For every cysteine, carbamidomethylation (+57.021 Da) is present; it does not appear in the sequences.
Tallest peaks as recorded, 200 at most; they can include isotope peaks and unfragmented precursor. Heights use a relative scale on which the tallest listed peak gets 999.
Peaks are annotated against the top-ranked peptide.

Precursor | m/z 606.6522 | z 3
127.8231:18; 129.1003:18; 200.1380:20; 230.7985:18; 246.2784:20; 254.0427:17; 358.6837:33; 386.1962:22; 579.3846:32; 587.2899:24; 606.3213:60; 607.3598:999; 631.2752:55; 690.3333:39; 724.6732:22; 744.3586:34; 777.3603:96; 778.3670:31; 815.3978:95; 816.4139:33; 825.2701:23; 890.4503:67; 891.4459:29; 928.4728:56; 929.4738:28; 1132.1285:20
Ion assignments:
129.10  y1-H2O
386.20  y3-H2O
631.28  b6
690.33  y6
744.36  b7
777.36  y7
778.37  y7 iso1
815.40  b8
890.45  y8
891.45  y8 iso1
928.47  b9
929.47  b9 iso1
Proposed sequence: SSRGDQIAIISGTQEQK (confidence 0.90)
Modifications: none | Calculated mass: 1816.9279 Da | Bond coverage: 6 of 16 | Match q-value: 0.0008 | Order taken from the database: S1-Q6, G12-K17

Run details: Experimental condition: organism: Nicotiana benthamiana. Proteolysis was carried out with trypsin. Peptides were fragmented with HCD and the spectra were recorded on Orbitrap Exploris 480.